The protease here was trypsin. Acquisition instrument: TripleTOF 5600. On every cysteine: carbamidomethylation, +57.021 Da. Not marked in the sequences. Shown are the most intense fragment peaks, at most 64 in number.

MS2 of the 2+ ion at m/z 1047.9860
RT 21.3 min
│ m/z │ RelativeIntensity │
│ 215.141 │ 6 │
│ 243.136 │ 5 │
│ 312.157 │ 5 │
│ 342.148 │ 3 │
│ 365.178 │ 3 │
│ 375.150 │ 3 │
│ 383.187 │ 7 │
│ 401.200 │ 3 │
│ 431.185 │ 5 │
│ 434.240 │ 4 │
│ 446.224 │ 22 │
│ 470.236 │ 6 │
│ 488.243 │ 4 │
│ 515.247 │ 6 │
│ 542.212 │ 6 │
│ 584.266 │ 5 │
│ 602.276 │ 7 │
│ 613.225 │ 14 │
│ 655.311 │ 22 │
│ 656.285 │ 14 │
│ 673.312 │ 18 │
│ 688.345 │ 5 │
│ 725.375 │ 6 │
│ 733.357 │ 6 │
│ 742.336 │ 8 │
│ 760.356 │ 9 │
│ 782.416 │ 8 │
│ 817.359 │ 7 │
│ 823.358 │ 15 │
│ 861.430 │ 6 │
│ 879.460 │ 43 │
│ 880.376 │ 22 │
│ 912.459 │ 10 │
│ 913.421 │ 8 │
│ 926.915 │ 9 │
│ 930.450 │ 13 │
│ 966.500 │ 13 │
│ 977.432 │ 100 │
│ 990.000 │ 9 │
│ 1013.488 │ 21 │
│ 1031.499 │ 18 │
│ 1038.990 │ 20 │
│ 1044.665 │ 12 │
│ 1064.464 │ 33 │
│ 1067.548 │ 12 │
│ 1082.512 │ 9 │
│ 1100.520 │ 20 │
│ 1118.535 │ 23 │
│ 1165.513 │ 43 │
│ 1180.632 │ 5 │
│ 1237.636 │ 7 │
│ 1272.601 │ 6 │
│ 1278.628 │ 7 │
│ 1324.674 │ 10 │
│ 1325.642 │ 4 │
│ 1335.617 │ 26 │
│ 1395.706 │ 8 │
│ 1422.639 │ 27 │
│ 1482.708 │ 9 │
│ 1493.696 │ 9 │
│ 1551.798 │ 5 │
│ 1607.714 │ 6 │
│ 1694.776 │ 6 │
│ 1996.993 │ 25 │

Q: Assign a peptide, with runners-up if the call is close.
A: EISASNASGLTSPGPLS(ph)PSDK, 0.99

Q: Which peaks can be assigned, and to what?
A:
| m/z | ion |
|---|---|
| 977.432 | y9 |
| 879.460 | y9-H3PO4 |
| 1165.513 | y11 |
| 1064.464 | y10 |
| 1422.639 | y14 |
| 1335.617 | y13 |
| 1118.535 | b12 |
| 446.224 | y4 |
| 655.311 | b7-H2O |
| 880.376 | y8 |
| 1013.488 | b11-H2O |
| 1100.520 | b12-H2O |
| 1038.990 | precursor-H2O++ |
| 673.312 | b7 |
| 1031.499 | b11 |
| 823.358 | y7 |
| 656.285 | b7-NH3 |
| 613.225 | y5 |
| 966.500 | y10-H3PO4 |
| 930.450 | b10 |
| 1067.548 | y11-H3PO4 |
| 1324.674 | y14-H3PO4 |
| 912.459 | b10-H2O |
| 926.915 | y19++ |
| 760.356 | b8 |
| 1493.696 | y15 |
| 1395.706 | y15-H3PO4 |
| 742.336 | b8-H2O |
| 782.416 | y8-H3PO4 |
| 913.421 | b10-NH3 |
| 1237.636 | y13-H3PO4 |
| 602.276 | b6 |
| 817.359 | b9 |
| 383.187 | b4-H2O |
| 1694.776 | y17 |
| 725.375 | y7-H3PO4 |
| 515.247 | y5-H3PO4 |
| 215.141 | a2 |
| 1272.601 | b14 |
| 1607.714 | y16 |
| 584.266 | b6-H2O |
| 312.157 | b3-H2O |
| 1180.632 | y12-H3PO4 |
| 243.136 | b2 |
| 488.243 | b5 |
| 401.200 | b4 |